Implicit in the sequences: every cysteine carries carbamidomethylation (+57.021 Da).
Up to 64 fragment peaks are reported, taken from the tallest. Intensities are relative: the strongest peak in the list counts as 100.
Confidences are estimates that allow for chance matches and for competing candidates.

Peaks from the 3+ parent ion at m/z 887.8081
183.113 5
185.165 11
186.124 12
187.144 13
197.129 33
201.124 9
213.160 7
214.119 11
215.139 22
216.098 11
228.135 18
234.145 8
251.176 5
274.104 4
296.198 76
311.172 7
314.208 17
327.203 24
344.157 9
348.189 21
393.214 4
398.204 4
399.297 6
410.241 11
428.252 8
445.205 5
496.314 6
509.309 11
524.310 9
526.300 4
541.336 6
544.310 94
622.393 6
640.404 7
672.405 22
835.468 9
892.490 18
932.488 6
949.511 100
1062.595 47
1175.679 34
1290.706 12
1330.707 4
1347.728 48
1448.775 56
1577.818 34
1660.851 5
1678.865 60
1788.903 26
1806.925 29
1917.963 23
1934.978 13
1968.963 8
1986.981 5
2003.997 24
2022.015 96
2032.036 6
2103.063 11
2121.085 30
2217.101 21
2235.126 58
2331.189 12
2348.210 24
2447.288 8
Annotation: y2 at 234.145 | y3 at 348.189 | y5 at 544.310 | y6 at 672.405 | y7 at 835.468 | y8 at 892.490 | y9 at 949.511 | y10 at 1062.595 | y11 at 1175.679 | y12 at 1290.706 | y13 at 1347.728 | y14 at 1448.775 | y15 at 1577.818 | y16 at 1678.865 | y17 at 1806.925 | y18 at 1934.978 | y19 at 2022.015 | y20 at 2121.085 | y21 at 2235.126 | y22 at 2348.210 | y23 at 2447.288 | b2 at 215.139 | b3 at 314.208 | b5 at 541.336 | b6 at 640.404 | y5-H2O at 526.300 | y9-NH3 at 932.488 | y13-NH3 at 1330.707 | y16-H2O at 1660.851 | y17-H2O at 1788.903 | y18-NH3 at 1917.963 | y19-H2O at 2003.997 | y20-H2O at 2103.063 | y21-H2O at 2217.101 | y22-NH3 at 2331.189 | b2-H2O at 197.129 | b3-H2O at 296.198 | b5-NH3 at 524.310 | b6-H2O at 622.393 | a2 at 187.144 | int. TV-H2O at 183.113 | int. VI-CO at 185.165 | int. NV-CO at 186.124 | int. TV at 201.124 | int. VI at 213.160 | int. NV at 214.119 | int. SQ at 216.098 | int. IN at 228.135 | int. TGD at 274.104 | int. PVN at 311.172 | int. VIN at 327.203 | int. SQQ at 344.157 | int. PVNS at 398.204 | int. TVIN at 428.252 | int. SQQT at 445.205
Likeliest peptide: LTVINVSQQTETGDLLGGYKPVNSK (very high)
Mods: none
Chemical formula: C116H193N31O40
Theoretical neutral mass: 2660.4021 Da
Intensity explained: 95%
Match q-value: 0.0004
Protein match: Midasin (MDN1, Q12019)
Location: 674-698
Species: Saccharomyces cerevisiae
Observed mass: 2660.402 Da

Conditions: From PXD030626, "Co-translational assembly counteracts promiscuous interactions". organism=Saccharomyces cerevisiae. Conditions of this sample: material: affinity pull-down eluate. Protease used: trypsin. Mass spectrometer used: Orbitrap Fusion Lumos. Note that fragments of known charge are reported as if singly charged.